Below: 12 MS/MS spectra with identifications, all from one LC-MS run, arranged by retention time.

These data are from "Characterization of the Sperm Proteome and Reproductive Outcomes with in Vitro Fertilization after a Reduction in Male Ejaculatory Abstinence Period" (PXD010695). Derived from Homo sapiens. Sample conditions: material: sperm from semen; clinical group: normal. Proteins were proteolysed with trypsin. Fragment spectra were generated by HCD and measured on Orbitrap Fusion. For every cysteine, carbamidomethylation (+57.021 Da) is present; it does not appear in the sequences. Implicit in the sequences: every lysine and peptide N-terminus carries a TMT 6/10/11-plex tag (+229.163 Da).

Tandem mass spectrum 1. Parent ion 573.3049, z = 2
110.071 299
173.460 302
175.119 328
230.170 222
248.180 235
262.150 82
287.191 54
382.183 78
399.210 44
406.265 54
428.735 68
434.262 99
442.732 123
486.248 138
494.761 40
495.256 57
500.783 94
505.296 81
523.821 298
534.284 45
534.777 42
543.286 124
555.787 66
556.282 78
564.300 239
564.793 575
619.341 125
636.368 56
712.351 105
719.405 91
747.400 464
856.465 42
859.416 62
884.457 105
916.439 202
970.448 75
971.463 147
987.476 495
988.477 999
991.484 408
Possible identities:
* GFANQHSR, probability 0.99
Assigned peaks:
ion	m/z
H immonium	110.071
y1	175.119
intact tag	230.170
y2	262.150
b1	287.191
y3-NH3	382.183
y3	399.210
a2	406.265
b2	434.262
b6^2	442.732
b7^2	486.248
b3	505.296
prec-H2O^2	564.300
prec-NH3^2	564.793
b4	619.341
y6	712.351
a5	719.405
b5	747.400
a6	856.465
y7	859.416
b6	884.457

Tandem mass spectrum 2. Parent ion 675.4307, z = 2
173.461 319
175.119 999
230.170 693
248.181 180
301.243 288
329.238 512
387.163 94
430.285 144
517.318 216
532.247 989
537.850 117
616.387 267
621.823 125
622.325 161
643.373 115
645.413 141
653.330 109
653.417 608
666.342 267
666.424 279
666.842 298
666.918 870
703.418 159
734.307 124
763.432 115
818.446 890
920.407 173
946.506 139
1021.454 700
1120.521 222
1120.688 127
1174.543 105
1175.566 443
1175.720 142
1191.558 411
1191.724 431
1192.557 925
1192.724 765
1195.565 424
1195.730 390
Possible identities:
* KTATITTR, probability 0.90
Assigned peaks:
ion	m/z
y1	175.119
intact tag	230.170
b6^2	537.850
prec-H2O^2	666.424
prec-NH3^2	666.918
y7	763.432
b7	1175.720
Probable second peptide in the scan: VTSVSDQNDR (2+, m/z 675.35): b2 430.285, b3 517.318, y4 532.247, b4 616.387, b5 703.418, y6 734.307, b6 818.446, y8 920.407, b7 946.506, y9 1021.454, b9 1175.566

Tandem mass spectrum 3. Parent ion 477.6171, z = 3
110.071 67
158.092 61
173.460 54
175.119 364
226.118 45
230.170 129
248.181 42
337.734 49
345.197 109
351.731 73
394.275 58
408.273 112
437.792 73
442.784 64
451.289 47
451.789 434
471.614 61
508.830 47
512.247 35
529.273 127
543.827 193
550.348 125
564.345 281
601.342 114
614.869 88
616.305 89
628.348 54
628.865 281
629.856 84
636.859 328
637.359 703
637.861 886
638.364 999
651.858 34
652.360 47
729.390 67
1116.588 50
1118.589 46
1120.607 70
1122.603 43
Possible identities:
* DKLSPQER, probability 0.99
Assigned peaks:
ion	m/z
y1-NH3	158.092
y1	175.119
intact tag	230.170
b1	345.197
b2^2	351.731
b3^2	408.273
b4-H2O^2	442.784
b4^2	451.789
prec-H2O^3	471.614
y4-NH3	512.247
y4	529.273
y7^2	543.827
b6^2	564.345
y5	616.305
b7^2	628.865
y6	729.390

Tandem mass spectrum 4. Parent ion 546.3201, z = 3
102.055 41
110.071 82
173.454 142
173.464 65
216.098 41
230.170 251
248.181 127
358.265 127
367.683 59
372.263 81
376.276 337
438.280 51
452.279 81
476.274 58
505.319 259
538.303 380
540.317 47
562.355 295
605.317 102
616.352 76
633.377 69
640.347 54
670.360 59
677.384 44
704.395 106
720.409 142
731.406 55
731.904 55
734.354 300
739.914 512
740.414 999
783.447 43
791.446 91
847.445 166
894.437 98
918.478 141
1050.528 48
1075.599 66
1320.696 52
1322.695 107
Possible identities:
* KGVCGDWK, probability 0.99
Assigned peaks:
ion	m/z
intact tag	230.170
y1-H2O	358.265
b3^2	372.263
y1	376.276
b4^2	452.279
b6^2	538.303
prec-H2O^3	540.317
y2	562.355
y3	677.384
y5	894.437
y7	1050.528
b6	1075.599

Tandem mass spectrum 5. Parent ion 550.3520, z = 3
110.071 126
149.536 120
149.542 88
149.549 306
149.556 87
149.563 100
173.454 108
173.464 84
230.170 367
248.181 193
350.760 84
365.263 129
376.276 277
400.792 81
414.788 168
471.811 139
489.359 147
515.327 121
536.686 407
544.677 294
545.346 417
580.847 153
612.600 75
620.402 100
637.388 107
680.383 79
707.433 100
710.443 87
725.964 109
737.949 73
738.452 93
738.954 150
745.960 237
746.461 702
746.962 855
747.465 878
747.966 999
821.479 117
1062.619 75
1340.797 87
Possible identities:
* KLQNSMLK, probability 0.99
Assigned peaks:
ion	m/z
intact tag	230.170
b2^2	350.760
y1	376.276
b3^2	414.788
b4^2	471.811
y2	489.359
b5^2	515.327
prec-NH3^3	544.677
b6^2	580.847
y3	620.402
b7^2	637.388
y4	707.433
y5	821.479
y7	1062.619

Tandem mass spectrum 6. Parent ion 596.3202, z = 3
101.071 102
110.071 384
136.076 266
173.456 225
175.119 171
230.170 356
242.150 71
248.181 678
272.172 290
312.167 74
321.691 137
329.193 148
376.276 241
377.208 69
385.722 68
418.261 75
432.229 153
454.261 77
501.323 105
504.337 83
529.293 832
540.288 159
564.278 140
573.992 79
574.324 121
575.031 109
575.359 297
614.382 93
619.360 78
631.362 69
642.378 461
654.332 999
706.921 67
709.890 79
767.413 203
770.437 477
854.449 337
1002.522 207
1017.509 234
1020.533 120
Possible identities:
* NGQIQYSIGGPNPGR, probability 0.99
Assigned peaks:
ion	m/z
Q immonium	101.071
Y immonium	136.076
y1	175.119
intact tag	230.170
QI internal	242.150
y3-NH3	312.167
y3	329.193
b3	529.293
y5	540.288
y11-H2O^2	564.278
a4	614.382
b4	642.378
y7	654.332
y8	767.413
b5	770.437
y9	854.449
b7-H2O	1002.522
y10	1017.509
b7	1020.533

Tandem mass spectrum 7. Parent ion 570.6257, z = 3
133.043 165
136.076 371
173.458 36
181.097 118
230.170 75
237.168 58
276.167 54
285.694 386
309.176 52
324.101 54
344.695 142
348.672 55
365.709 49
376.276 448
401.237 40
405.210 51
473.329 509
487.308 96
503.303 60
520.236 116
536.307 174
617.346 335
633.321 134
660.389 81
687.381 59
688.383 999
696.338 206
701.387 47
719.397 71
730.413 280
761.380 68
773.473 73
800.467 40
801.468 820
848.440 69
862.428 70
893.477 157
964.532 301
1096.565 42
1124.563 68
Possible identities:
* VASMTETQIDETR, probability 0.90
Assigned peaks:
ion	m/z
intact tag	230.170
y2	276.167
y3	405.210
b3	487.308
y4	520.236
y5	633.321
b5-H2O	701.387
b5	719.397
y6	761.380
b6	848.440
y7	862.428

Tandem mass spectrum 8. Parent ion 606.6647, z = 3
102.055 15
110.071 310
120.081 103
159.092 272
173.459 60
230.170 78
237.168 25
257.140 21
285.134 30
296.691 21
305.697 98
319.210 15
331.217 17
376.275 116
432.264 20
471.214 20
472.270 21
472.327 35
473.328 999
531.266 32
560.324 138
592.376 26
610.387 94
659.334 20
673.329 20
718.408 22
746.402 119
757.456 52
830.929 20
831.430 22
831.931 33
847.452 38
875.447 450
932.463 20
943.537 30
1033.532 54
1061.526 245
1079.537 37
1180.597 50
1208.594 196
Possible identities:
* TTQWEWFHPK, probability 0.99
Assigned peaks:
ion	m/z
E immonium	102.055
H immonium	110.071
F immonium	120.081
W immonium	159.092
intact tag	230.170
y2^2	237.168
FH-CO internal	257.140
FH internal	285.134
y3^2	305.697
b1	331.217
y1	376.275
b2	432.264
WFH internal	471.214
y5^2	472.270
y2	473.328
b3	560.324
y3-H2O	592.376
y3	610.387
b8^2	673.329
a4	718.408
b4	746.402
y4	757.456
a5	847.452
b5	875.447
y5	943.537
a6	1033.532
b6	1061.526
a7	1180.597
b7	1208.594

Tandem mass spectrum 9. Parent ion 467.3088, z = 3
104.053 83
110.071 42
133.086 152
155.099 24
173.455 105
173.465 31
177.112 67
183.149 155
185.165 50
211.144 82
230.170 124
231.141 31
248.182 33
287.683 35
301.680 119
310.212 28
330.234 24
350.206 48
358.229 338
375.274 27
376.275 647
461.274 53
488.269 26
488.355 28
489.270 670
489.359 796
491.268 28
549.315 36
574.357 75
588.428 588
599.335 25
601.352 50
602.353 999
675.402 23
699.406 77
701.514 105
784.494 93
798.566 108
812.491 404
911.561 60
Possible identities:
* QMLPIVLK, probability 0.99
Assigned peaks:
ion	m/z
M immonium	104.053
LP-CO internal	183.149
LP internal	211.144
intact tag	230.170
PIV internal	310.212
a1	330.234
b1	358.229
y1	376.275
a2	461.274
b2	489.270
y2	489.359
a3	574.357
y3	588.428
b3	602.353
b4	699.406
y4	701.514
a5	784.494
y5	798.566
b5	812.491
b6	911.561

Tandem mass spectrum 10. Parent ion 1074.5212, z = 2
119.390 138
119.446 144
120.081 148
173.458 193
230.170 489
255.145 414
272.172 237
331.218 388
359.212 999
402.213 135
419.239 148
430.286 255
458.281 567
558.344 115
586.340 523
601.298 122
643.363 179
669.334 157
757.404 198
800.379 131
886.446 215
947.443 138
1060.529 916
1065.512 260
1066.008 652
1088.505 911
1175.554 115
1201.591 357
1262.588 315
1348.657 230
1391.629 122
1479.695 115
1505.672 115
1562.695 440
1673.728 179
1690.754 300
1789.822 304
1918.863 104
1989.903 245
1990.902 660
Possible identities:
* EVQGNESDLFMSYFPR, probability 0.99
Assigned peaks:
ion	m/z
F immonium	120.081
intact tag	230.170
y2-NH3	255.145
y2	272.172
a1	331.218
b1	359.212
y3-NH3	402.213
y3	419.239
a2	430.286
b2	458.281
a3	558.344
b3	586.340
b4	643.363
y5	669.334
b5	757.404
y6	800.379
b6	886.446
y7	947.443
y8	1060.529
prec-H2O^2	1065.512
prec-NH3^2	1066.008
b8	1088.505
y9	1175.554
b9	1201.591
y10	1262.588
b10	1348.657
y11	1391.629
b11	1479.695
y12	1505.672
y13	1562.695
y14-NH3	1673.728
y14	1690.754
y15	1789.822

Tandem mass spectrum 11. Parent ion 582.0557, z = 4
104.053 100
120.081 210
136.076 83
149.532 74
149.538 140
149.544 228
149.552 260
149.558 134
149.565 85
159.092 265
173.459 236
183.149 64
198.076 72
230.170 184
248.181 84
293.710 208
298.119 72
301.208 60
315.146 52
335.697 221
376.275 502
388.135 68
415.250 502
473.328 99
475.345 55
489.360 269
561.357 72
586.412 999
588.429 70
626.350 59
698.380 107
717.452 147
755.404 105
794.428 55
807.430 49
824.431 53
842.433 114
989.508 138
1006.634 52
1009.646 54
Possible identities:
* ANPWGSFM(ox)GTWQMPLK, probability 0.95
Assigned peaks:
ion	m/z
M immonium	104.053
F immonium	120.081
W immonium	159.092
intact tag	230.170
y3^2	293.710
b1	301.208
WQ internal	315.146
y1	376.275
b2	415.250
y2	489.360
y3	586.412
b4	698.380
y4	717.452
b5	755.404
b6-H2O	824.431
b6	842.433
b7	989.508

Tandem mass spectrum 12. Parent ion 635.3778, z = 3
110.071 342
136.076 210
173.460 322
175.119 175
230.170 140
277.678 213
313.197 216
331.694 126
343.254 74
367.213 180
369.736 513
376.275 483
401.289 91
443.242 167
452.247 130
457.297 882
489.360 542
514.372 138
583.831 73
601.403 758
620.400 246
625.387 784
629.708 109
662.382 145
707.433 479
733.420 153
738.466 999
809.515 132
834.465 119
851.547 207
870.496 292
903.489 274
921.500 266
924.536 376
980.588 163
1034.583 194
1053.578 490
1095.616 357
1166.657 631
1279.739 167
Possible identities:
* LNPALADELHSLLIR, probability 0.99
Assigned peaks:
ion	m/z
H immonium	110.071
y1	175.119
intact tag	230.170
b1	343.254
y6^2	369.736
y3	401.289
b2	457.297
y4	514.372
y10^2	583.831
y5	601.403
b4	625.387
prec-NH3^3	629.708
b5	738.466
b6	809.515
y7	851.547
b7	924.536
y8	980.588
b8	1053.578
y9	1095.616
b9	1166.657
y11	1279.739